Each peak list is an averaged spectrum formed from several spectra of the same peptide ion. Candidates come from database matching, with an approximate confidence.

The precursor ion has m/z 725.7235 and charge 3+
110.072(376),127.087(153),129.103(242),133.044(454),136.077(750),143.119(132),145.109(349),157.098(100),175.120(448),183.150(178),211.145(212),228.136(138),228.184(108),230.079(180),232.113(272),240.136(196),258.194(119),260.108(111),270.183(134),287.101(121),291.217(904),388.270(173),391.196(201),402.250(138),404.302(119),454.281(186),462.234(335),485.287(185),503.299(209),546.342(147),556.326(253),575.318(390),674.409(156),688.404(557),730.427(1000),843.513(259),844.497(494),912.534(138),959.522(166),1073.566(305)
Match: [iTRAQ4plex]-LGSTAVGIC[Carbamidomethyl]VNDGVILASER - 0.99
Formula: C89[13C]3H159N26[15N]O31S
Calculated mass: 2174.1487 Da
Backbone bonds with an ion: 13 of 19
Residues the ladder does not order: G2-S3, A5-G7, C9-V10, G13-V14, S18-E19
Annotation: 730.43 -> b7, 688.40 -> y6, 844.50 -> y8, 133.04 -> imm C(cam), 175.12 -> y1, 575.32 -> y5, 145.11 -> cleaved tag, 462.23 -> y4, 1073.57 -> y10, 232.11 -> int. C[Carbamidomethyl]V-CO, 843.51 -> b8, 556.33 -> b5-H2O, 129.10 -> int. VG-CO, 503.30 -> b4, 391.20 -> y3, 485.29 -> b4-H2O, 230.08 -> int. ND, 959.52 -> y9, 228.14 -> int. AVG, 402.25 -> b3, 270.18 -> int. VGI, 287.10 -> int. NDG, 258.19 -> b1, 260.11 -> int. C[Carbamidomethyl]V, 157.10 -> int. VG

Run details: The sample derives from Plasmodium falciparum. Fragmentation used: HCD.